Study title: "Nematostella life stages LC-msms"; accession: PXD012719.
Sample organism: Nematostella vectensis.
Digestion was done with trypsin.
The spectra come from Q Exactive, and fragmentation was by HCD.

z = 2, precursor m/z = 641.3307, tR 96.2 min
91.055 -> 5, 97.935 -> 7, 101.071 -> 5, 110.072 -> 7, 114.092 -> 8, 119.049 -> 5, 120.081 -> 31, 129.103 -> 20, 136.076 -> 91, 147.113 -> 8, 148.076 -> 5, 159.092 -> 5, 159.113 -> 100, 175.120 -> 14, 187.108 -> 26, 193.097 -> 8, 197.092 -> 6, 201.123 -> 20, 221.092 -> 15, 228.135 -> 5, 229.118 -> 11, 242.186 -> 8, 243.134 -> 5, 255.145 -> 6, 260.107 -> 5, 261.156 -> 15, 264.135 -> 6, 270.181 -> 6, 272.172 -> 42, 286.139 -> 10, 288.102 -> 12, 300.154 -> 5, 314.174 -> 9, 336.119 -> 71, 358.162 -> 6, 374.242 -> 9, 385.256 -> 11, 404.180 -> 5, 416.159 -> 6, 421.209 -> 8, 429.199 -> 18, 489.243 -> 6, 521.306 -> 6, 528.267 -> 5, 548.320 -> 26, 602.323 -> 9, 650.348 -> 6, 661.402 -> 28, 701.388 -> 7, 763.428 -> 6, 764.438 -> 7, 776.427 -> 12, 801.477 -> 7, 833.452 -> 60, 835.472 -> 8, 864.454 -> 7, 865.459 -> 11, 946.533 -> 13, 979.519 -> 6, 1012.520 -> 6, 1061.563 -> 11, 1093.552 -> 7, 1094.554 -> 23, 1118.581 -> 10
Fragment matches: 175.120 (y1 +R) | 272.172 (y2 +P) | 385.256 (y3 +I) | 548.320 (y4 +Y) | 661.402 (y5 +I) | 776.427 (y6 +D) | 833.452 (y7 +G) | 946.533 (y8 +L) | 1061.563 (y9 +D) | 1118.581 (y10 +G) | 221.092 (b2 +YG) | 336.119 (b3 +D) | 255.145 (y2-NH3) | 193.097 (a2) | 201.123 (internal DL-CO) | 229.118 (internal DL) | 286.139 (internal GDL) | 136.076 (imm(Y))
Hits:
* YGDLGDIYIPR 90%
Precursor mass error: +5.3 ppm; Share of listed intensity explained: 48%; Bonds covered: 10 of 10; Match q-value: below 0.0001